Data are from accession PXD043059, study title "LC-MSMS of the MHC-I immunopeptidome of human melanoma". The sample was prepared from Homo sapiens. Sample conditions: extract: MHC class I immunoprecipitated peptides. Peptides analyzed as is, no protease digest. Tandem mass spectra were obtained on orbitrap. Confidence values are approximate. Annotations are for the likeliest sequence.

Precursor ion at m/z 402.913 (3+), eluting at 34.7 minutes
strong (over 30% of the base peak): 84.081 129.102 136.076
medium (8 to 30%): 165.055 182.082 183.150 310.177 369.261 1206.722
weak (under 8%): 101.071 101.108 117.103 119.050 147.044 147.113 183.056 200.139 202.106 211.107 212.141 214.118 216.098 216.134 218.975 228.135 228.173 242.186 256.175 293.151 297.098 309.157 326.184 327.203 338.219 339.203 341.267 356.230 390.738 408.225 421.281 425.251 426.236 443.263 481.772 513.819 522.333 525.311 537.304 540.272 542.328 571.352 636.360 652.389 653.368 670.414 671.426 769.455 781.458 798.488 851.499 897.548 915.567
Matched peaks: 182.08 -> y1 +Y | 310.18 -> y2 +K | 537.30 -> y4 +NL | 636.36 -> y5 +V | 851.50 -> y7 +SK | 228.17 -> b2 +KV | 356.23 -> b3 +Q | 443.26 -> b4 +S | 571.35 -> b5 +K | 670.41 -> b6 +V | 897.55 -> b8 +NL | 293.15 -> y2-NH3 | 481.77 -> y8-NH3++ | 338.22 -> b3-H2O | 339.20 -> b3-NH3 | 425.25 -> b4-H2O | 426.24 -> b4-NH3 | 327.20 -> b6-NH3++ | 101.11 -> a1 | 1206.72 -> p | 84.08 -> imm K-NH3 | 101.07 -> imm Q | 136.08 -> imm Y
Leading candidate: KVQSKVNLKY [0.99]
Modified residues: none
Taxon: Homo sapiens
Neutral mass: 1205.717 Da
Order not fixed by the main ion series: K1-V2, N7-L8